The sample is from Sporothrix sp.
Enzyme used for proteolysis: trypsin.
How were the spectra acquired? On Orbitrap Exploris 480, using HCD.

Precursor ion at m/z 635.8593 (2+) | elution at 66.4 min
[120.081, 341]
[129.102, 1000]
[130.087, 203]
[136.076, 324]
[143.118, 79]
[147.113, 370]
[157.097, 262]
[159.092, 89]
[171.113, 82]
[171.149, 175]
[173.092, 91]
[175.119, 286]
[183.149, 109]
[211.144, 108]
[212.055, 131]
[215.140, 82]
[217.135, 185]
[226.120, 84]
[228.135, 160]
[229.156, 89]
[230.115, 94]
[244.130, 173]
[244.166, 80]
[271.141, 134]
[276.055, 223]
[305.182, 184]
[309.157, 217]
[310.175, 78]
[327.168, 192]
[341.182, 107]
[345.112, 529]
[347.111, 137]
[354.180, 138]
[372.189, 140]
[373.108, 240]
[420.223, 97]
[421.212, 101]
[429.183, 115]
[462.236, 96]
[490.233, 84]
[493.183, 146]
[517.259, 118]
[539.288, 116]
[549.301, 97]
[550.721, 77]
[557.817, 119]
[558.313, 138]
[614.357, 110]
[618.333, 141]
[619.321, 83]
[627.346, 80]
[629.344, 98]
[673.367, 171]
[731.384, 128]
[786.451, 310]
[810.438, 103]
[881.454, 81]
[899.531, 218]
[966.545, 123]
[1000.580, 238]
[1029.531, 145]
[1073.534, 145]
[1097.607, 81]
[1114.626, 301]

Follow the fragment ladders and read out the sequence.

The precursor sits at m/z 635.8593 with charge 2+, so the neutral mass is 1269.704 Da.

Here is the y series, read from the C-terminus and starting from water plus a proton (19.018):
y1 147.113: +128.095 = K
y3 305.182: +158.069 = maybe A + S, or G + T; order not shown
y5 517.259: +212.077 = maybe D + P; order not shown
y6 673.367: +156.108 = R
y7 786.451: +113.084 = L/I
y8 899.531: +113.080 = L/I
y9 1000.580: +101.049 = T
y10 1114.626: +114.046 = N
Spacing between the final y ion and MH+: 156.09 = maybe R, or G + V; order not shown

b ions read from the N-terminal end; the starting point is a proton (1.007):
b? 157.097: +156.090 = maybe R, or G + V; order not shown
b? 271.141: +114.044 = N
b? 372.189: +101.048 = T
b? 966.545: +594.356 = a gap, not read here
Step from the final b ion to the whole peptide (MH+ - H2O): 286.16 = a gap, not read here

Together the steps give <gap 156.090>NTLLR<gap 212.077><gap 158.069>K, with each open stretch written as its mass. Read L as L or I.

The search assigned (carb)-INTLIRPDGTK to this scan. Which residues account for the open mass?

The gap of 156.090 is (carb)-I, calculated 156.090.
The gap of 212.077 is PD, calculated 212.080.
The gap of 158.069 is GT, calculated 158.069.
Peptide mass: 1269.704 Da (calculated).

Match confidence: fairly high
Matched peaks: 129.102 (a1) | 130.087 (y1-NH3) | 147.113 (y1) | 157.097 (b1) | 271.141 (b2) | 305.182 (y3) | 354.180 (b3-H2O) | 372.189 (b3) | 517.259 (y5) | 549.301 (y10-NH3++) | 557.817 (y10++) | 558.313 (y10++ iso1) | 627.346 (precursor-NH3++) | 673.367 (y6) | 786.451 (y7) | 899.531 (y8) | 966.545 (b8) | 1000.580 (y9) | 1097.607 (y10-NH3) | 1114.626 (y10)